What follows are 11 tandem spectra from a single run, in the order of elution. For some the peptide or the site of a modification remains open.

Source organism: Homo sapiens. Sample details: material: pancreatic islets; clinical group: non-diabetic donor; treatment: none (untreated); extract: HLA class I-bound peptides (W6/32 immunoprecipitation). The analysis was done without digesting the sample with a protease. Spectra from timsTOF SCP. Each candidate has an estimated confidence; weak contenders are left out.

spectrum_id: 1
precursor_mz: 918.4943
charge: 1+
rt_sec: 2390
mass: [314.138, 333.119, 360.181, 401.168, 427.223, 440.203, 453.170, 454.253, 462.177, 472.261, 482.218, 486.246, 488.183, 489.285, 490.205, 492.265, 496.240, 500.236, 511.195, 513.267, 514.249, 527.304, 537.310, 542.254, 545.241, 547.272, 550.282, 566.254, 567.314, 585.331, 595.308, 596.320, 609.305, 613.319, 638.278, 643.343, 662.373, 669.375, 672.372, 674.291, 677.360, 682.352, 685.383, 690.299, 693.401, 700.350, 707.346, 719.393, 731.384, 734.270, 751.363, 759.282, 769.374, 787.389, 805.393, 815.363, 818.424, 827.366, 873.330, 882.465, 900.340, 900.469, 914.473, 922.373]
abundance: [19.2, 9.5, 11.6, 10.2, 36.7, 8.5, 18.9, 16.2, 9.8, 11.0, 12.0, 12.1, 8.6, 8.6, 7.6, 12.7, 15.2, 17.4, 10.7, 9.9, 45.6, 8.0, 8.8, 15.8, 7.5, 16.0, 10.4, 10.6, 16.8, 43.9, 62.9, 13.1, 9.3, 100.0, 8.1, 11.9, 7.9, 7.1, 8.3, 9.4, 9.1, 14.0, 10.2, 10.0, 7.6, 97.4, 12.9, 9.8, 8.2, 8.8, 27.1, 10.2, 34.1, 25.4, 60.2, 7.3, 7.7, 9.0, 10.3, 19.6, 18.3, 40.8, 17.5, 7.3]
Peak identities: 314.138 = internal PSE; 401.168 = internal PSES; 427.223 = b4; 492.265 = y5; 496.240 = b5-H2O; 500.236 = internal PSESV; 514.249 = b5; 585.331 = a6; 595.308 = b6-H2O; 596.320 = b6-H2O M+1; 613.319 = b6; 700.350 = b7; 769.374 = b8-H2O; 787.389 = b8; 805.393 = y8; 900.469 = p-H2O
Putative peptide: LPSESVSSL
Probability correct: 0.95
Formula: C39H67N9O16; Theoretical neutral mass: 917.4706 Da; Error: +17.9 ppm; Share of listed intensity explained: 54%; Backbone bonds with an ion: 6 of 8; Species: Homo sapiens; Precursor neutral mass: 917.487 Da

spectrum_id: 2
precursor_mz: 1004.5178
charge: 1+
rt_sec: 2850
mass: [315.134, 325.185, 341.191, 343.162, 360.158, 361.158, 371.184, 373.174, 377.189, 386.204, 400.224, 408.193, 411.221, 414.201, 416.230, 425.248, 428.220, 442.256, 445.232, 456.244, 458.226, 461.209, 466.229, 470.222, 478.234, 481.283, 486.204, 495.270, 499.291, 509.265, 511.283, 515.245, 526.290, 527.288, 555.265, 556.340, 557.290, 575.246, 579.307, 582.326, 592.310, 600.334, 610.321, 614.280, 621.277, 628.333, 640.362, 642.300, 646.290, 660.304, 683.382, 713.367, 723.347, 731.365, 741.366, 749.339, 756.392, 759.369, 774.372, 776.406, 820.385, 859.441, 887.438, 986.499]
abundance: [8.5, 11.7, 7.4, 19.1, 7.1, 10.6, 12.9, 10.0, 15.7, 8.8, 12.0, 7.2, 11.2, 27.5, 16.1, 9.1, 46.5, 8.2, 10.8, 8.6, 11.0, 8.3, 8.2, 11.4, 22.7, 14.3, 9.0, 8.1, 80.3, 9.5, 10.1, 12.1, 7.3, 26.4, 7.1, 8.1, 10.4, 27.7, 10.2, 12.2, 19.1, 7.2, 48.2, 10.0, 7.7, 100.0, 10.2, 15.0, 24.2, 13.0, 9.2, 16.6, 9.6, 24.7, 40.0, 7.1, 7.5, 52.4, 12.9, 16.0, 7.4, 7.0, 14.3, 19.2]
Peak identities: 343.162 = internal ADGV; 361.158 = internal TMQ; 371.184 = b4; 373.174 = internal DGVT; 377.189 = y3; 400.224 = a5; 428.220 = b5; 478.234 = y4; 499.291 = a6; 509.265 = b6-H2O; 527.288 = b6; 600.334 = a7; 610.321 = b7-H2O; 628.333 = b7; 731.365 = y7-H2O; 741.366 = b8-H2O; 749.339 = y7; 759.369 = b8; 820.385 = y8; 859.441 = a9; 887.438 = b9; 986.499 = p-H2O
Putative peptide: ALADGVTMQV
Probability correct: 0.98
Formula: C42H73N11O15S; Theoretical neutral mass: 1003.5008 Da; Error: +9.6 ppm; Share of listed intensity explained: 55%; Backbone bonds with an ion: 8 of 9; Species: Homo sapiens; Precursor neutral mass: 1003.511 Da

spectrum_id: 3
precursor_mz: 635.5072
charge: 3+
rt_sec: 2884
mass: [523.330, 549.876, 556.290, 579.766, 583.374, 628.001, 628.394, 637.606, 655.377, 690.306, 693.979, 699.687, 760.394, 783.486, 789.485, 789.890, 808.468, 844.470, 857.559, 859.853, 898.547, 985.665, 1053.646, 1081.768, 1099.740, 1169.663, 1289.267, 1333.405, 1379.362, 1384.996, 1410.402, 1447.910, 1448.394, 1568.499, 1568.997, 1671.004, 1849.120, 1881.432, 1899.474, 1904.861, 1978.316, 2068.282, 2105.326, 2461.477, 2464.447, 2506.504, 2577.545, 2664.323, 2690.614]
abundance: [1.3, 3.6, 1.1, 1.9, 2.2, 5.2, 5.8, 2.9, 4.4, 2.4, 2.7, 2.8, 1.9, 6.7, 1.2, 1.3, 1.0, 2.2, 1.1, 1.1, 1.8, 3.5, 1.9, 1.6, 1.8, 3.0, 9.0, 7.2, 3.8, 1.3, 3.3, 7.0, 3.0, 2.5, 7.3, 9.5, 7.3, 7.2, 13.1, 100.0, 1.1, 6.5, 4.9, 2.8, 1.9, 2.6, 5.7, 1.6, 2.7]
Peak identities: no assignments
Putative peptide: no peptide assigned
Precursor neutral mass: 1903.500 Da

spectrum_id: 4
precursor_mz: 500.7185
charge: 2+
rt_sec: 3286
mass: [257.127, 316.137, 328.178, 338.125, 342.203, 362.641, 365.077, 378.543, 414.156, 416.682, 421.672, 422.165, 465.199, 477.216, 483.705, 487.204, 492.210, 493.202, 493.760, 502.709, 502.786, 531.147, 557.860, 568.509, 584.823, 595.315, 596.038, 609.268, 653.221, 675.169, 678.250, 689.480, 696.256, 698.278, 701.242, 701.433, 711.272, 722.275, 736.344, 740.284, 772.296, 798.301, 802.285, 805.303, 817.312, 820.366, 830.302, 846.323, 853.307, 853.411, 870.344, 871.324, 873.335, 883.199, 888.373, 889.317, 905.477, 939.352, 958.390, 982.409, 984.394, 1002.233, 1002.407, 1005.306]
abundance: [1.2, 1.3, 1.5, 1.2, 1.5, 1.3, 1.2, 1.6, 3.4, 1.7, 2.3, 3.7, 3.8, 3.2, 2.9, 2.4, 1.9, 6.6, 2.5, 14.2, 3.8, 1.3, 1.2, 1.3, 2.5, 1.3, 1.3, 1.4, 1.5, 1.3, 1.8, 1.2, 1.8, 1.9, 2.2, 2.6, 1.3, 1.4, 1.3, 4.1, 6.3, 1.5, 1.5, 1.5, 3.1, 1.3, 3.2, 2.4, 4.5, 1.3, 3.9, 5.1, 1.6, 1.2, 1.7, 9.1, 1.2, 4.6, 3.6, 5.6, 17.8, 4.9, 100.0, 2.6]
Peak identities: no assignments
Putative peptide: no peptide assigned
Precursor neutral mass: 999.422 Da

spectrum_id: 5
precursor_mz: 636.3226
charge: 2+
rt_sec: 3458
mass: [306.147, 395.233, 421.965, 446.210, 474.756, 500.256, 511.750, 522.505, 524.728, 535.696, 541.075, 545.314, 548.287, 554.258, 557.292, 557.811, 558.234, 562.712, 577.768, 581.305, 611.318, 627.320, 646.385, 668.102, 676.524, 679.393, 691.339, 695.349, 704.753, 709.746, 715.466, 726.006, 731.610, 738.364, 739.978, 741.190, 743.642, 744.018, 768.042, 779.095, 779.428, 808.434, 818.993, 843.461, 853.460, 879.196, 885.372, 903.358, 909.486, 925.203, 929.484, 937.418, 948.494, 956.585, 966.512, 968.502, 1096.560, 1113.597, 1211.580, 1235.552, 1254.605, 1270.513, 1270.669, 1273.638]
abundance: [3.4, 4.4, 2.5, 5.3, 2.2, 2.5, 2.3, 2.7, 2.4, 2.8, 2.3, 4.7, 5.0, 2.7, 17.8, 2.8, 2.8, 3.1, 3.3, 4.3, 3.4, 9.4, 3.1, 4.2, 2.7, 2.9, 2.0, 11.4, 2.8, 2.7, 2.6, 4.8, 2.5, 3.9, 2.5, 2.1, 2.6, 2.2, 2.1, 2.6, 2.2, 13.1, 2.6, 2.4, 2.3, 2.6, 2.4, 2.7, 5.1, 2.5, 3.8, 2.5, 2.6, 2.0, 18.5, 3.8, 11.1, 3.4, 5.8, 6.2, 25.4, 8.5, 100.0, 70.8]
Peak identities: 306.147 = b3; 395.233 = y3; 446.210 = b5-H2O; 474.756 = y8-H2O^2; 548.287 = y9-H2O^2; 557.292 = y9^2; 581.305 = y4; 627.320 = p-H2O^2; 691.339 = b7; 695.349 = y5; 808.434 = y6; 909.486 = y7; 948.494 = y8-H2O; 966.512 = y8; 1096.560 = y9-NH3; 1113.597 = y9
Putative peptide: SAFGTLNWFTK
Probability correct: 0.98
Formula: C61H86N14O16; Theoretical neutral mass: 1270.6346 Da; Error: -3.1 ppm; Share of listed intensity explained: 26%; Backbone bonds with an ion: 7 of 10; Species: Homo sapiens; Precursor neutral mass: 1270.631 Da

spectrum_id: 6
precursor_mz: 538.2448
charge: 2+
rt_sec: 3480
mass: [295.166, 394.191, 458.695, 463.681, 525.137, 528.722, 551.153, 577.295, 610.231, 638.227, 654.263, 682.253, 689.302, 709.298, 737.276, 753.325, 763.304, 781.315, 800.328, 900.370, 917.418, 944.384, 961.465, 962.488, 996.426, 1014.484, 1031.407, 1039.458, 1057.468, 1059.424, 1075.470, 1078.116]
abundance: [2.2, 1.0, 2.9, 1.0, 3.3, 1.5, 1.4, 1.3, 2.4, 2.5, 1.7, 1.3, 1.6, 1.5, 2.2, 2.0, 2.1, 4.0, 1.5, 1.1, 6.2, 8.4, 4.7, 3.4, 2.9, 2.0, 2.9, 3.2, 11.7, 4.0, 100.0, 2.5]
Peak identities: no assignments
Putative peptide: no peptide assigned
Precursor neutral mass: 1074.475 Da

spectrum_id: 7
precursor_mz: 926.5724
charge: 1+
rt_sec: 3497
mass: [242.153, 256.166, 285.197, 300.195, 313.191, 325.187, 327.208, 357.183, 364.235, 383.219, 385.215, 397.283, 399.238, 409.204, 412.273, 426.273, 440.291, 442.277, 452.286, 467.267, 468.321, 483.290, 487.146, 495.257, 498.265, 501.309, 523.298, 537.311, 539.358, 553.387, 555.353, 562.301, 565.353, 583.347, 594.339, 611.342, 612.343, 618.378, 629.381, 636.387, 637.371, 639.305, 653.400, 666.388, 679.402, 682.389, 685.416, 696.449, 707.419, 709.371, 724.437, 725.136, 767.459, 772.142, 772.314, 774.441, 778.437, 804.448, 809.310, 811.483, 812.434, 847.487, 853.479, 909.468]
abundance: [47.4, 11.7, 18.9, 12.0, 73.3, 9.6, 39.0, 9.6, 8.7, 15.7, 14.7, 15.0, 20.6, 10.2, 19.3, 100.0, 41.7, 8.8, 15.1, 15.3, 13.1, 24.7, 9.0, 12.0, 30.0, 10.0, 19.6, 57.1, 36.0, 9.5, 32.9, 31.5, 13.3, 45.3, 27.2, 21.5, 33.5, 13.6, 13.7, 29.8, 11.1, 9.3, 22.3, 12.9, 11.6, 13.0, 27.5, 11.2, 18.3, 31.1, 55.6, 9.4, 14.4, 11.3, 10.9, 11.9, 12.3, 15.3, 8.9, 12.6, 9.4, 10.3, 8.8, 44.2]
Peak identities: 242.153 = b3; 256.166 = y3-H2O; 285.197 = a4; 313.191 = b4; 397.283 = internal VALI; 426.273 = b5; 501.309 = y5; 539.358 = b6; 636.387 = b7-NH3; 653.400 = b7; 685.416 = y7; 696.449 = a8; 707.419 = b8-NH3; 724.437 = b8; 767.459 = y8-NH3; 778.437 = b9-NH3
Putative peptide: AAVALINAAI
Probability correct: 0.95
Formula: C42H75N11O12; Theoretical neutral mass: 925.5597 Da; Error: +5.9 ppm; Share of listed intensity explained: 36%; Backbone bonds with an ion: 6 of 9; Species: Homo sapiens; Precursor neutral mass: 925.565 Da

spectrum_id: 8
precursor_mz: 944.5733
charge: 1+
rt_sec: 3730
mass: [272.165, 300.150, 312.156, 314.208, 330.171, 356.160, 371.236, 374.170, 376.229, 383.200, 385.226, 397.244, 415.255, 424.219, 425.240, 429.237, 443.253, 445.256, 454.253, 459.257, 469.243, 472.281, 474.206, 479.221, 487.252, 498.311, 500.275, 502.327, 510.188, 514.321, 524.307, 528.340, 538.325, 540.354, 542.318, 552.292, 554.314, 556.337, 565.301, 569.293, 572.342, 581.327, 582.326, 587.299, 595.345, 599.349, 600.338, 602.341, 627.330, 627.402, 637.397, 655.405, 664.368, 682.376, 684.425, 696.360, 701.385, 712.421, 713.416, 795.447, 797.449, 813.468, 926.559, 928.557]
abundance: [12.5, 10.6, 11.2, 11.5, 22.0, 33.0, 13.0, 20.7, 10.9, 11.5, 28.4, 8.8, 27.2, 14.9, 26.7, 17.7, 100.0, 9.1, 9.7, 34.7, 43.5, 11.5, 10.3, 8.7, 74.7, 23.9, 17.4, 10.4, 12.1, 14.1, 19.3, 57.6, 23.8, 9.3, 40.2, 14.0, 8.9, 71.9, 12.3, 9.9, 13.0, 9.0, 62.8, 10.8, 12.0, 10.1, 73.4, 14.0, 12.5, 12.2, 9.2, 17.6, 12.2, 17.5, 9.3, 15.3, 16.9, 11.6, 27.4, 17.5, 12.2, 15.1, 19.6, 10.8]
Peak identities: 272.165 = y3-H2O; 312.156 = internal LSE-H2O; 314.208 = b3; 330.171 = internal LSE; 371.236 = y4-H2O; 415.255 = a4; 425.240 = b4-H2O; 429.237 = internal SEIV; 443.253 = b4; 502.327 = y5; 528.340 = a5; 538.325 = b5-H2O; 556.337 = b5; 627.402 = a6; 637.397 = b6-H2O; 655.405 = b6; 684.425 = a7; 712.421 = b7; 813.468 = b8; 926.559 = p-H2O
Putative peptide: LLSEIVGTI
Probability correct: 0.95
Formula: C43H77N9O14; Theoretical neutral mass: 943.5590 Da; Error: +7.4 ppm; Share of listed intensity explained: 37%; Backbone bonds with an ion: 6 of 8; Species: Homo sapiens; Precursor neutral mass: 943.566 Da

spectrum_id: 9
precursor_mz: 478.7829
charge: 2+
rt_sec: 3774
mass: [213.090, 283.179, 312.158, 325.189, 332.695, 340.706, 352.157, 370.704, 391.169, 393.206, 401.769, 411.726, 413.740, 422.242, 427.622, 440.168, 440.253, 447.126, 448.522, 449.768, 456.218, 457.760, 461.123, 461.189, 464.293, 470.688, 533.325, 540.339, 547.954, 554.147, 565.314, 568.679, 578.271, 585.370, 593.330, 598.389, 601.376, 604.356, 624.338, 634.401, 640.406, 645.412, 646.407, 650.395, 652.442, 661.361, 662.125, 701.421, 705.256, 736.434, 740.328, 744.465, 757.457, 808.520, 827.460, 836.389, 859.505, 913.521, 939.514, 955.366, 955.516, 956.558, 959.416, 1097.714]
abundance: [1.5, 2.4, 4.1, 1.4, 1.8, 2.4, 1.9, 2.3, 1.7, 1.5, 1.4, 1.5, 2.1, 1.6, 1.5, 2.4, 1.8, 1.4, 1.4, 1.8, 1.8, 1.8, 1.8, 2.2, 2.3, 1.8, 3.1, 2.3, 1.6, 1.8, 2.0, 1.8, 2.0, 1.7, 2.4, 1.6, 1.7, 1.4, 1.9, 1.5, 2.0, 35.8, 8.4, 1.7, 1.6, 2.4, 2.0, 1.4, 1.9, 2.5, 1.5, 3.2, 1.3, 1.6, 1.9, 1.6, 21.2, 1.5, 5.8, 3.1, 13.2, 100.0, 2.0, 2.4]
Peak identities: 213.090 = b2; 312.158 = b3; 565.314 = b5; 645.412 = y5; 646.407 = y5 M+1; 661.361 = b6-NH3; 859.505 = y7; 956.558 = p
Putative peptide: PDVPRIFL
Probability correct: 0.75
Precursor neutral mass: 955.551 Da

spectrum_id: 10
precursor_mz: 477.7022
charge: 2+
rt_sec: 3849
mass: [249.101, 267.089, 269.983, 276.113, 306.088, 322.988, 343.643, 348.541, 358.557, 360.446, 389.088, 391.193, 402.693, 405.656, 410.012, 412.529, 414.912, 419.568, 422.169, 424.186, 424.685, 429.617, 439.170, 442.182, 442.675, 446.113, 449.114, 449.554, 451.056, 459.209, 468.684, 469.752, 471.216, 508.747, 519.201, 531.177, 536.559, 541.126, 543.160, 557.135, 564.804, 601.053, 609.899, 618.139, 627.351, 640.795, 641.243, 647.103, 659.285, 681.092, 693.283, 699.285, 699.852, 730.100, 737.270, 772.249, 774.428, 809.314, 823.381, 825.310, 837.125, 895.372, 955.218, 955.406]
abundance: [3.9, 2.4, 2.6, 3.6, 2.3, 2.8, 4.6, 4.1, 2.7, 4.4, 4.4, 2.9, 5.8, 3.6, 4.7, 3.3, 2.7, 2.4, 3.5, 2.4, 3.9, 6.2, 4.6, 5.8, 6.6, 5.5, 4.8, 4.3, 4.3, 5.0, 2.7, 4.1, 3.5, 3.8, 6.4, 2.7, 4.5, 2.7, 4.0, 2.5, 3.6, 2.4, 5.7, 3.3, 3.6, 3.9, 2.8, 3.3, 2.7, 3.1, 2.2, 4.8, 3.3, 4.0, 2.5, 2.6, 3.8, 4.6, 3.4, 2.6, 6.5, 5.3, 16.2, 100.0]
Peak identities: no assignments
Putative peptide: no reliable match
Precursor neutral mass: 953.390 Da

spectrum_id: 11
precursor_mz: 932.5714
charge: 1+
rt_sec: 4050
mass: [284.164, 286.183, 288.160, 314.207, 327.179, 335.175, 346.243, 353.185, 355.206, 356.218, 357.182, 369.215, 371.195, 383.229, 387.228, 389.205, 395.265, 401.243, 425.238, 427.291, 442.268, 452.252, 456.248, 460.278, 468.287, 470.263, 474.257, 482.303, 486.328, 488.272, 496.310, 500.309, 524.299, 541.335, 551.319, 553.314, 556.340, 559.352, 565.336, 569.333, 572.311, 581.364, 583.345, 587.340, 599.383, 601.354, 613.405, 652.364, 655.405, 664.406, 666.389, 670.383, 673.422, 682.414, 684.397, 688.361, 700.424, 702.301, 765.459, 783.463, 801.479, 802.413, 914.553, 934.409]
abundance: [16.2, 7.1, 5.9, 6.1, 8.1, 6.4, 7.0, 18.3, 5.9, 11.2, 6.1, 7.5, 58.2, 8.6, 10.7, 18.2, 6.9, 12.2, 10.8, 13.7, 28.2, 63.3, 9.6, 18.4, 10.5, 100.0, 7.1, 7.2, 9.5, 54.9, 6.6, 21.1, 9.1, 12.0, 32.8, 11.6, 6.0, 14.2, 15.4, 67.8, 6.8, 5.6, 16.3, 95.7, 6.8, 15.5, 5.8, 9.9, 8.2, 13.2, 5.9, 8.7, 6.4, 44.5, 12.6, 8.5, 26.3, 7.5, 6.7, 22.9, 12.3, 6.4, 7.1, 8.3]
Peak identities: 288.160 = internal TSV; 314.207 = internal VLT; 371.195 = b4-H2O; 387.228 = internal TSVV; 389.205 = b4; 401.243 = internal LTSV; 427.291 = y4-H2O; 460.278 = a5; 470.263 = b5-H2O; 488.272 = b5; 559.352 = a6; 569.333 = b6-H2O; 587.340 = b6; 613.405 = y6-H2O; 682.414 = b7-H2O; 700.424 = b7; 783.463 = b8-H2O; 801.479 = b8; 914.553 = p-H2O
Putative peptide: SLTSVVLTL
Probability correct: 0.95
Formula: C42H77N9O14; Theoretical neutral mass: 931.5590 Da; Error: +5.5 ppm; Share of listed intensity explained: 53%; Backbone bonds with an ion: 5 of 8; Species: Homo sapiens; Precursor neutral mass: 931.564 Da